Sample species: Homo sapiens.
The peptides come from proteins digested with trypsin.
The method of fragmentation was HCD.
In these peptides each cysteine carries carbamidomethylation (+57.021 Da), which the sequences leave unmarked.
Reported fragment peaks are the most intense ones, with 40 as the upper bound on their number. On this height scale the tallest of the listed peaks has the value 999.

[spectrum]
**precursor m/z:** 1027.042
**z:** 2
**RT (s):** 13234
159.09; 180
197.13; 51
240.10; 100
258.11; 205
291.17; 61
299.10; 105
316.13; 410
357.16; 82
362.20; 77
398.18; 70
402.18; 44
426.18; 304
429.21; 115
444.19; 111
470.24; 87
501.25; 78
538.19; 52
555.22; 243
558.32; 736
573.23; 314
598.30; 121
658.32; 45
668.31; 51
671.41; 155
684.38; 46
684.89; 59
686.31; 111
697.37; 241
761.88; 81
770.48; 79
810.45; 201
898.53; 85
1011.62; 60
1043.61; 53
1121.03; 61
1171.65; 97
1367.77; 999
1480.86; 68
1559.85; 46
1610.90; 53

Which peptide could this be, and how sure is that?
1. EQWEIPVCIQVIPVAGSK (0.99)

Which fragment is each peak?
159.09 (immonium W) | 197.13 (int. PV) | 240.10 (b2-H2O) | 258.11 (b2) | 291.17 (y3) | 316.13 (int. WE) | 357.16 (int. PVC) | 362.20 (y4) | 402.18 (int. CIQ) | 426.18 (b3-H2O) | 429.21 (int. WEI) | 444.19 (b3) | 470.24 (int. IPVC) | 501.25 (int. VCIQ) | 555.22 (b4-H2O) | 558.32 (y6) | 573.23 (b4) | 598.30 (int. PVCIQ) | 658.32 (a5) | 668.31 (b5-H2O) | 671.41 (y7) | 684.38 (y13(2+)) | 686.31 (b5) | 697.37 (int. PVCIQV) | 770.48 (y8) | 898.53 (y9) | 1011.62 (y10) | 1171.65 (y11) | 1367.77 (y13) | 1480.86 (y14)